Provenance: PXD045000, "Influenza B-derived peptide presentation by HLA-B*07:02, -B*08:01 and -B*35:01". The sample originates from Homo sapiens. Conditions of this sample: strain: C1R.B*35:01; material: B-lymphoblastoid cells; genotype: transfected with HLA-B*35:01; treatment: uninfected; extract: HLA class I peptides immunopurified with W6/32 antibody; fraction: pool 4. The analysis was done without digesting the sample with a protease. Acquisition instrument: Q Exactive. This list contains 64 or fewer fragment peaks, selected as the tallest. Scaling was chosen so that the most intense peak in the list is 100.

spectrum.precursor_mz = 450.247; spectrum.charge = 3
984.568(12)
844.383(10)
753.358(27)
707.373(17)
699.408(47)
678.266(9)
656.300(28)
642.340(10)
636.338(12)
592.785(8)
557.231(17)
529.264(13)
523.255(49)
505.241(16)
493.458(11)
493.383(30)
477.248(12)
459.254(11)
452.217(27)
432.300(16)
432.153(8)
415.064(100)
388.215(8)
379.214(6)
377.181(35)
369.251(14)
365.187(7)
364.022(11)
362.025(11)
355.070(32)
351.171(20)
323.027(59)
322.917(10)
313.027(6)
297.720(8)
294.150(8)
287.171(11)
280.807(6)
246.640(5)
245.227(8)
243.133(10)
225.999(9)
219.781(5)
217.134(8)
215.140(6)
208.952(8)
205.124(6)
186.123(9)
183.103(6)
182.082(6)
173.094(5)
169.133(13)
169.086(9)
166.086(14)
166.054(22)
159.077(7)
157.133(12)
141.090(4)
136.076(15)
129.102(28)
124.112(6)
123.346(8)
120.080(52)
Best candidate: GALESAIAIATGKM[+15.9949] [confident]
Formula: C57H101N15O20S
Calculated mass: 1347.7068 Da
Cleavages seen: 8 of 13
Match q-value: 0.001
From protein: Pro-cathepsin H (CTSH, P09668)
Precursor neutral mass: 1347.719 Da
What each peak is:
984.568(12) ?
844.383(10) ?
753.358(27) ?
707.373(17) y(7)
699.408(47) ?
678.266(9) ?
656.300(28) ?
642.340(10) b(7)
636.338(12) y(6)
592.785(8) ?
557.231(17) ?
529.264(13) b(6)
523.255(49) y(5)
505.241(16) y(5)-H2O
493.458(11) ?
493.383(30) ?
477.248(12) ?
459.254(11) y(5)-CH4SO
452.217(27) y(4)
432.300(16) ?
432.153(8) ?
415.064(100) ?
388.215(8) ?
379.214(6) ?
377.181(35) ?
369.251(14) ?
365.187(7) ?
364.022(11) ?
362.025(11) ?
355.070(32) ?
351.171(20) y(3)
323.027(59) ?
322.917(10) ?
313.027(6) ?
297.720(8) ?
294.150(8) y(2)
287.171(11) y(3)-CH4SO
280.807(6) ?
246.640(5) ?
245.227(8) ?
243.133(10) ?
225.999(9) ?
219.781(5) ?
217.134(8) ?
215.140(6) ?
208.952(8) ?
205.124(6) ?
186.123(9) ?
183.103(6) ?
182.082(6) ?
173.094(5) ?
169.133(13) ?
169.086(9) ?
166.086(14) ?
166.054(22) y(1)
159.077(7) ?
157.133(12) ?
141.090(4) ?
136.076(15) ?
129.102(28) ?
124.112(6) ?
123.346(8) ?
120.080(52) ?